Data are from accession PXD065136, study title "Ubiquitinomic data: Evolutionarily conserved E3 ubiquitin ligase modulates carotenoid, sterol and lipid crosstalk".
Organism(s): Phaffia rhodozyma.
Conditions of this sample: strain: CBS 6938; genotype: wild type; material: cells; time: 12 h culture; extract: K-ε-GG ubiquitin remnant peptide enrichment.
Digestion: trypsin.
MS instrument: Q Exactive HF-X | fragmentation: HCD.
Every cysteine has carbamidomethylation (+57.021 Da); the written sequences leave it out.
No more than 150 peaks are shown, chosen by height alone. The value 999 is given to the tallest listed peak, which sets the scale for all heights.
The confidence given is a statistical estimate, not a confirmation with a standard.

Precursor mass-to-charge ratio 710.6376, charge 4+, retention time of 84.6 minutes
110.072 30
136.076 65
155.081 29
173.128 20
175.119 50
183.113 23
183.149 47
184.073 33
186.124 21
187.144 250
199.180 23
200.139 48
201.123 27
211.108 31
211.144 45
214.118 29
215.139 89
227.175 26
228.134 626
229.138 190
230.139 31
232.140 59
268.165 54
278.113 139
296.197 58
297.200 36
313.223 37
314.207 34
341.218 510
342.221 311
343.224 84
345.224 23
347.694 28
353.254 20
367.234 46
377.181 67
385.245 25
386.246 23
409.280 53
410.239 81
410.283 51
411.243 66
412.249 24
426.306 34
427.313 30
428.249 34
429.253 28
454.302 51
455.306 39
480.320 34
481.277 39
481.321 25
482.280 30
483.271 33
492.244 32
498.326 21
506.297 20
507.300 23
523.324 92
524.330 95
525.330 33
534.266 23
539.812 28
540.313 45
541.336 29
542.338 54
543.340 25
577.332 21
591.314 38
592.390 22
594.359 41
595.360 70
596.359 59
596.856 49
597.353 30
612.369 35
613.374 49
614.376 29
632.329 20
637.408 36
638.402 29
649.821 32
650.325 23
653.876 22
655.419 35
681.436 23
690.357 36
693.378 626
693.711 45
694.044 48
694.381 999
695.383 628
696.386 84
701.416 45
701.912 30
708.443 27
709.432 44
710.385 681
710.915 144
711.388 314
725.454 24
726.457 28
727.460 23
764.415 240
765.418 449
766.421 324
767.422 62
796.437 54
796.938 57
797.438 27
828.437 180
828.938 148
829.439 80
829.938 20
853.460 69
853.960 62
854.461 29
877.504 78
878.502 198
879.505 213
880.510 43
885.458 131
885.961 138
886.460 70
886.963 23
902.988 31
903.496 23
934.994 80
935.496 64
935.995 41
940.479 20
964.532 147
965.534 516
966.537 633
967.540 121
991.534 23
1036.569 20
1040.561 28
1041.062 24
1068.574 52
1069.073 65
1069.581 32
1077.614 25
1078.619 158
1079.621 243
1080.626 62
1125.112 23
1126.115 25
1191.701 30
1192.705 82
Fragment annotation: 110.072 is immonium H; 136.076 is immonium Y; 187.144 is a2; 215.139 is b2; 492.244 is b4; 534.266 is y4; 591.314 is b5; 690.357 is y6; 796.437 is y15-CH4SO^2; 796.938 is y15-CH4SO^2+i; 797.438 is y15-CH4SO^2+2i; 828.437 is y15^2; 828.938 is y15^2+i; 829.439 is y15^2+2i; 829.938 is y15^2+3i; 853.460 is y16-CH4SO^2; 853.960 is y16-CH4SO^2+i; 854.461 is y16-CH4SO^2+2i; 885.458 is y16^2; 885.961 is y16^2+i; 886.460 is y16^2+2i; 886.963 is y16^2+3i; 902.988 is y17-CH4SO^2; 903.496 is y17-CH4SO^2+i; 934.994 is y17^2; 935.496 is y17^2+i; 935.995 is y17^2+2i; 991.534 is y18^2; 1036.569 is y20-CH4SO^2; 1068.574 is y20^2; 1069.073 is y20^2+i; 1069.581 is y20^2+2i; 1125.112 is y21^2
First choice: TIYNVLGPLVNPARPQGM[Oxidation]VIGVHSYK
Certainty: fairly confident
PTMs: oxidation on M18 | Chemical formula: C129H207N35O35S | Calculated monoisotopic mass: 2838.5215 Da | Mass error: -0.1 ppm | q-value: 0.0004 | Protein match: Anthranilate phosphoribosyltransferase (A0A0F7SJ56) | Position in protein: 192-217 | Taxon: Phaffia rhodozyma | Measured neutral mass: 2838.521 Da | Order not fixed by the main ion series: T1-I2, Y3-N4, G7-P8, P12-I20, G21-V22, H23-K26